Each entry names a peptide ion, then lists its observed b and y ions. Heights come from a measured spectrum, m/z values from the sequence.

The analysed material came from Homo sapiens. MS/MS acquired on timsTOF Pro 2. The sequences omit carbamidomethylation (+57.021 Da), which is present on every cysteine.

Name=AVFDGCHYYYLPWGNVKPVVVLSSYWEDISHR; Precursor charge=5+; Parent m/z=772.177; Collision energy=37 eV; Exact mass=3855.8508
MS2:
471.7250 = 58 [y7++]
512.2939 = 20 [y4]
596.7727 = 66 [y9++]
627.3209 = 15 [y5]
756.3635 = 34 [y6]
893.9598 = 100 [y15++]
942.4428 = 15 [y7]
1105.5061 = 35 [y8]
1113.4458 = 15 [b9]
1276.5092 = 17 [b10]
1279.5702 = 34 [y10]
1392.6543 = 72 [y11]
1491.7227 = 42 [y12]
$$$$

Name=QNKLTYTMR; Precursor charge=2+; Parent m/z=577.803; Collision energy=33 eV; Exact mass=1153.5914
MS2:
306.1594 = 21 [y2]
407.2071 = 46 [y3]
570.2704 = 46 [y4]
585.3355 = 13 [b5]
671.3181 = 100 [y5]
784.4022 = 50 [y6]
912.4971 = 24 [y7]
$$$$

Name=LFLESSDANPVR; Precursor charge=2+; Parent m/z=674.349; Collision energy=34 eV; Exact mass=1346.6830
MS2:
261.1598 = 91 [b2]
371.2401 = 66 [y3]
374.2438 = 62 [b3]
485.2831 = 37 [y4]
503.2864 = 15 [b4]
556.3202 = 56 [y5]
671.3471 = 41 [y6]
758.3792 = 19 [y7]
792.3774 = 29 [b7]
845.4112 = 100 [y8]
863.4146 = 15 [b8]
974.4537 = 99 [y9]
977.4575 = 15 [b9]
1087.5378 = 59 [y10]
1234.6062 = 91 [y11]
$$$$

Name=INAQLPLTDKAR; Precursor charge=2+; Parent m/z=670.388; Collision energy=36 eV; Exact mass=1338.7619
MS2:
299.1714 = 24 [b3]
374.2510 = 57 [y3]
427.2299 = 67 [b4]
489.2780 = 25 [y4]
540.3140 = 53 [b5]
590.3256 = 46 [y5]
800.4625 = 100 [y7]
913.5466 = 11 [y8]
1041.6051 = 39 [y9]
1094.6205 = 24 [b10]
1112.6422 = 87 [y10]
1226.6852 = 25 [y11]
$$$$

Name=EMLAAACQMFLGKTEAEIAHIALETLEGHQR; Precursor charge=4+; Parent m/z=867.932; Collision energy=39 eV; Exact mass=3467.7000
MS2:
249.1326 = 80 [y4++]
261.0904 = 48 [b2]
303.1775 = 23 [y2]
370.1959 = 58 [y6++]
374.1744 = 45 [b3]
440.2365 = 23 [y3]
445.2115 = 56 [b4]
497.2579 = 59 [y4]
516.2487 = 27 [b5]
577.3016 = 38 [y10++]
587.2858 = 48 [b6]
626.3005 = 82 [y5]
633.8437 = 23 [y11++]
702.3731 = 54 [y12++]
737.8917 = 33 [y13++]
739.3846 = 22 [y6]
747.3164 = 24 [b7]
776.8697 = 9 [b14++]
794.4337 = 34 [y14++]
840.4323 = 54 [y7]
894.4736 = 13 [y16++]
969.4749 = 42 [y8]
1006.4155 = 23 [b9]
1009.5187 = 100 [y18++]
1033.4915 = 20 [b19++]
1082.5590 = 25 [y9]
1102.0769 = 37 [y20++]
1153.5961 = 56 [y10]
1158.6189 = 22 [y21++]
1194.0814 = 10 [b22++]
1232.1532 = 20 [y22++]
1266.6801 = 10 [y11]
1297.6735 = 20 [y23++]
1441.7180 = 9 [y25++]
1474.7761 = 20 [y13]
$$$$

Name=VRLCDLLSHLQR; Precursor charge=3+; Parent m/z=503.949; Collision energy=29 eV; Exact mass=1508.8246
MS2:
277.1639 = 30 [y4++]
416.2616 = 87 [y3]
529.2915 = 38 [b4]
547.7924 = 30 [b9++]
553.3205 = 76 [y4]
571.2928 = 26 [y9++]
640.3525 = 86 [y5]
644.3185 = 100 [b5]
753.4366 = 44 [y6]
757.4025 = 13 [b6]
870.4866 = 60 [b7]
$$$$

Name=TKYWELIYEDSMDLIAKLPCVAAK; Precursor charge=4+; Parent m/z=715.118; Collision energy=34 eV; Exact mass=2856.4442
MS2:
289.1870 = 35 [y3]
323.1731 = 51 [y6++]
354.6712 = 53 [b5++]
379.7151 = 67 [y7++]
388.2554 = 30 [y4]
411.2133 = 57 [b6++]
467.7553 = 37 [b7++]
479.2811 = 39 [y9++]
535.8232 = 44 [y10++]
549.2869 = 12 [b8++]
645.3389 = 100 [y6]
649.8787 = 15 [y12++]
671.3217 = 55 [b10++]
708.3351 = 28 [b5]
715.3989 = 48 [y13++]
758.4229 = 12 [y7]
758.9149 = 55 [y14++]
816.4284 = 88 [y15++]
821.4192 = 58 [b6]
837.8715 = 63 [b13++]
880.9497 = 52 [y16++]
886.5179 = 45 [y8]
934.5033 = 40 [b7]
957.5550 = 31 [y9]
962.4814 = 46 [y17++]
1019.0234 = 11 [y18++]
1070.6390 = 12 [y10]
1183.7231 = 13 [y11]
1298.7501 = 37 [y12]
$$$$